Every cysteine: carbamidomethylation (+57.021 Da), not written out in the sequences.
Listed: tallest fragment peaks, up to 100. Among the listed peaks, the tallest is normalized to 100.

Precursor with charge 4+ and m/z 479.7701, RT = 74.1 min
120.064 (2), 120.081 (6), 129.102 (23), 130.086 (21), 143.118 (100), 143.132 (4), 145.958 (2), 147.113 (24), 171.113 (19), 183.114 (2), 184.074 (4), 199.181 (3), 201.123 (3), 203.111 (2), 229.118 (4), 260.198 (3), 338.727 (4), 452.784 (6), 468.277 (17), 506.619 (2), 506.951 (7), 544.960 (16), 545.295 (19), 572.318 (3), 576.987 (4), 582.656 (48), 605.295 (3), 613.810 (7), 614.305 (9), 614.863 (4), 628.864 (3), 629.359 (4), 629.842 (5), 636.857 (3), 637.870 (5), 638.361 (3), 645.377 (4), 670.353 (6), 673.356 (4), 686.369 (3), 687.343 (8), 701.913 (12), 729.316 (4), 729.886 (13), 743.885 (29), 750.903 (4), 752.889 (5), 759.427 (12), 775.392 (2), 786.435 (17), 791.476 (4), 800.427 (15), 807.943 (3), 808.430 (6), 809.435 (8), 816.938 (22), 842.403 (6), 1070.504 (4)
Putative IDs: {"GLLDDLRNDLDRLFLK": "high, 99%"}
PTMs: none
Molecular formula: C85H142N24O26
Calculated mass: 1915.0527 Da
Mass error: -0.7 ppm
Bonds covered: 9 of 15
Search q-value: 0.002
Protein: Cytoskeleton-associated protein 4 (Ckap4, Q8BMK4)
Observed mass: 1915.051 Da
Stretches of unproven order: G1-L2, L6-D9, R12-F14
Marked peaks: 120.081 [imm(F)], 129.102 [y1-H2O], 130.086 [y1-NH3], 143.118 [a2], 147.113 [y1], 171.113 [b2], 201.123 [LD-CO internal], 229.118 [LD internal], 260.198 [y2], 338.727 [y5++], 452.784 [y7++], 468.277 [y11+++], 506.619 [y12+++], 544.960 [y13+++], 545.295 [y13+++ M+1], 582.656 [y14+++], 636.857 [y10-NH3++], 701.913 [y11++], 759.427 [y12++], 791.476 [y6], 808.430 [y13-NH3++], 816.938 [y13++]

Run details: The study covers Homo sapiens and Mus musculus. Experimental condition: strain: C57BL/6; material: cerebellum; genotype: Sacs knockout; extract: whole tissue lysate (8 M urea); method: Orbitrap Exploris 480. Enzyme: trypsin. Fragmentation | HCD.